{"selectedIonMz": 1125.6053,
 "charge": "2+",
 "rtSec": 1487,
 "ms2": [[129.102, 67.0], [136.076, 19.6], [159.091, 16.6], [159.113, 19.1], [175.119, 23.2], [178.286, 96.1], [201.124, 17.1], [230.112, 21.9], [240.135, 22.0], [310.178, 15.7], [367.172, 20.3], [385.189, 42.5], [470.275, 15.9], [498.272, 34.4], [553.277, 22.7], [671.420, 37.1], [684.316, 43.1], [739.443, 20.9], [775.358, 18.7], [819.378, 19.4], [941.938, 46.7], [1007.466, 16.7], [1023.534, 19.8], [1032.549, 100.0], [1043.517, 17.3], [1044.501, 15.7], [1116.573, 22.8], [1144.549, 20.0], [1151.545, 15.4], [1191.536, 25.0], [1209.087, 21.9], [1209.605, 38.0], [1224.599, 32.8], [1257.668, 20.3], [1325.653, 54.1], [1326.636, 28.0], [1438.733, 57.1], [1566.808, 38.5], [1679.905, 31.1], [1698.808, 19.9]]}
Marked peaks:
310.178: y2 +YK
1224.599: y10
1325.653: y11 +T
1438.733: y12 +L
1566.808: y13 +K
1679.905: y14 +L
1032.549: y17^2+ +PTW
129.102: y1-H2O
1023.534: y17-H2O^2+
553.277: b5-H2O
1326.636: b12-NH3
159.113: a2
1116.573: precursor-H2O^2+
498.272: internal PTWL
739.443: internal PTWLKL
136.076: imm. Y
159.091: imm. W
Interpretation: SVPTWLKLTSDDVKEQIYK, probable
Modifications: none
Calculated monoisotopic mass: 2249.1943 Da
Mass error: +0.8 ppm
Share of listed intensity explained: 49%
Cleavages seen: 7 of 18
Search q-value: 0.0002
Protein: Small ribosomal subunit protein uS15 (Rps13, P62301)
Location: 21-39
Protein's organism: Mus musculus
Order taken from the database: S1-V2, P3-W5, S10-I17, Y18-K19

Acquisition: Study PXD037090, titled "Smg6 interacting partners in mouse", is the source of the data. The sample under study is from Mus musculus. Recorded for this sample: material: chromatoid body from testis; genotype: Smg6 germ-cell conditional knockout (Ngn3-Cre); extract: DDX4 immunoprecipitation (chromatoid body isolation). Digestion enzyme: trypsin. Instrument used: LTQ Orbitrap Elite. Fragmentation used: HCD.